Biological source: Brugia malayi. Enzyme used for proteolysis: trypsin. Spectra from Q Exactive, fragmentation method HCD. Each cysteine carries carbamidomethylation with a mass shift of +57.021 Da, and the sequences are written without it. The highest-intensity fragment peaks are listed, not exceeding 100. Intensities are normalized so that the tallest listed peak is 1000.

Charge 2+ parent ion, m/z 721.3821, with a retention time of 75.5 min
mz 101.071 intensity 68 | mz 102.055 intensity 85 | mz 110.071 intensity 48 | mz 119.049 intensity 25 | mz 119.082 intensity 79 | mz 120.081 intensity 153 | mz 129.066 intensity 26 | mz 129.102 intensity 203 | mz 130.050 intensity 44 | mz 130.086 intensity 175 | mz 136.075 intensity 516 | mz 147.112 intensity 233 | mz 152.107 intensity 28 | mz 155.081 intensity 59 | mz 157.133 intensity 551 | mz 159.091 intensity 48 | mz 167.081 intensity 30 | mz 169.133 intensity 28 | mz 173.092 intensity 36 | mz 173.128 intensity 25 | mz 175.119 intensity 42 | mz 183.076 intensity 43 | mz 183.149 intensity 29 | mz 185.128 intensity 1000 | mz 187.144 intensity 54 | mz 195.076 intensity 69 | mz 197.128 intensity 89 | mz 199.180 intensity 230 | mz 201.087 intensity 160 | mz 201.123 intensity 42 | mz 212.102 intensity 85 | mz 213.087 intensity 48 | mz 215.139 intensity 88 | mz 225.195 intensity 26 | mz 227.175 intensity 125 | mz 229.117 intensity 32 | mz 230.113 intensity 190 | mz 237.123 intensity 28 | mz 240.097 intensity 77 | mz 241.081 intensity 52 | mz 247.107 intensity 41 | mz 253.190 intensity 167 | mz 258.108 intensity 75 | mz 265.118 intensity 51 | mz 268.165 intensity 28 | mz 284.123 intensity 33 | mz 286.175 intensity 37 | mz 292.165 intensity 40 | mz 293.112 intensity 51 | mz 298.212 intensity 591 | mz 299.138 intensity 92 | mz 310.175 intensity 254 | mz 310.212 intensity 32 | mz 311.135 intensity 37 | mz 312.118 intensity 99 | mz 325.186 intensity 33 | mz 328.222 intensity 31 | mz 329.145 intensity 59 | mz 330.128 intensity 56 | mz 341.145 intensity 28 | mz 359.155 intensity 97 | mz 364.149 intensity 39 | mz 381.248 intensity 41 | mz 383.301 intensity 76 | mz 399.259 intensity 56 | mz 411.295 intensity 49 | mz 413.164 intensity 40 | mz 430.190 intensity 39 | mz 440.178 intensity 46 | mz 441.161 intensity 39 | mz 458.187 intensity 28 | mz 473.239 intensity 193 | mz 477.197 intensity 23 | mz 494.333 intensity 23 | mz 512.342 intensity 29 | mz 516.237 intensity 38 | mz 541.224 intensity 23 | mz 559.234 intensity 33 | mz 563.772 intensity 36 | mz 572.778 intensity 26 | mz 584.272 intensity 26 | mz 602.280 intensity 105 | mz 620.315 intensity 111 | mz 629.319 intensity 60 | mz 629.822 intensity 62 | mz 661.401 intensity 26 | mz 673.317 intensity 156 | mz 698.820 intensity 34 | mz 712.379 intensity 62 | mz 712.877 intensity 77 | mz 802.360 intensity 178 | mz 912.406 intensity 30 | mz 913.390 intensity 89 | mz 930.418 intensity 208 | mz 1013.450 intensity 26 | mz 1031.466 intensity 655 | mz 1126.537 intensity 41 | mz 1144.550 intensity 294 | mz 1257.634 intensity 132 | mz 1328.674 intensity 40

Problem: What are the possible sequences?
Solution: LALLTQEAEYYK - 99%

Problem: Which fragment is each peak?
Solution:
y1+	147.112
y2+	310.175
y3+	473.239
y4+	602.280
y5+	673.317
y6+	802.360
y7+	930.418
y8+	1031.466
y8++	516.237
y9+	1144.550
y9++	572.778
y10+	1257.634
y10++	629.319
y11+	1328.674
b2+	185.128
b3+	298.212
b4+	411.295
b5+	512.342
y1-H2O+	129.102
y1-NH3+	130.086
y2-H2O+	292.165
y4-H2O+	584.272
y7-H2O+	912.406
y7-NH3+	913.390
y8-H2O+	1013.450
y9-H2O+	1126.537
y9-H2O++	563.772
y10-H2O++	620.315
b5-H2O+	494.333
a2+	157.133
a4+	383.301
prec-H2O++	712.379
internal-EA-CO	173.092
internal-EA-H2O	183.076
internal-LT-CO	187.144
internal-LT-H2O	197.128
internal-LL-CO	199.180
internal-EA	201.087
internal-TQ-H2O	212.102
internal-LT	215.139
internal-LL	227.175
internal-TQ	230.113
internal-QE-H2O	240.097
internal-QE	258.108
internal-EY-CO	265.118
internal-EY	293.112
internal-LLT-H2O	310.212
internal-QEA-H2O	311.135
internal-EAE-H2O	312.118
internal-LLT	328.222
internal-QEA	329.145
internal-EAE	330.128
internal-TQE-H2O	341.145
internal-TQE	359.155
internal-AEY	364.149
internal-ALLT	399.259
internal-TQEA	430.190
internal-QEAE	458.187
immonium Q	101.071
immonium E	102.055
immonium Y	136.075
y10++ isotope	629.822
prec-H2O++ isotope	712.877

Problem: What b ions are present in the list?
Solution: b2, b3, b4 and b5.

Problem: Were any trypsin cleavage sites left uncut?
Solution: Missed sites: 0.